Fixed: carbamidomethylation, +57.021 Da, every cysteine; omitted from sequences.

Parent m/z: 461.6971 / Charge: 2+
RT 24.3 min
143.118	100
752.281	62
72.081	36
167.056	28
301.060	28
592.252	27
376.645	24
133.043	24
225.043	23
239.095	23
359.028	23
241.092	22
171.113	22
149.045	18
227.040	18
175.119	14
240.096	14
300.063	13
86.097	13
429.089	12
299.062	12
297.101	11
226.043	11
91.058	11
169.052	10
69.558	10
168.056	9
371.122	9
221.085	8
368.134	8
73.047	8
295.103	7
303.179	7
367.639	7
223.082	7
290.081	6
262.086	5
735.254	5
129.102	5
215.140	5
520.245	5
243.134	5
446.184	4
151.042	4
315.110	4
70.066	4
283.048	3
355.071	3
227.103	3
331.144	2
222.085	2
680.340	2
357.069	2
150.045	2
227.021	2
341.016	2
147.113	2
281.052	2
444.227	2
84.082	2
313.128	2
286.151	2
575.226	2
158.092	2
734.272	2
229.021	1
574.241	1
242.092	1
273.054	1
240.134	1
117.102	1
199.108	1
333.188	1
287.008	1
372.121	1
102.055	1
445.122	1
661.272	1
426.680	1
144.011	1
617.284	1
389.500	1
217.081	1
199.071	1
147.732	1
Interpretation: AVCECQR
Confidence: 70%
Observed mass: 921.380 Da
Interpreted peaks:
imm(V)	72.081
imm(E)	102.055
imm(C(cam))	133.043
a2	143.118
y1-NH3	158.092
b2	171.113
y1	175.119
CE-CO internal	262.086
y2-NH3	286.151
CE internal	290.081
y2	303.179
b3	331.144
y5-H2O++	367.639
y5-NH3++	368.134
y5++	376.645
y3-NH3	446.184
y4-H2O	574.241
y4-NH3	575.226
y4	592.252
y5-H2O	734.272
y5-NH3	735.254
y5	752.281

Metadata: Organisms in this study: Bos taurus and Mus musculus. Sample conditions: material: lung tissue; extract: DCP-Bio1 pull-down of cysteine-sulfenylated proteins. Protease for the digest: trypsin. Instrument = Q Exactive Plus.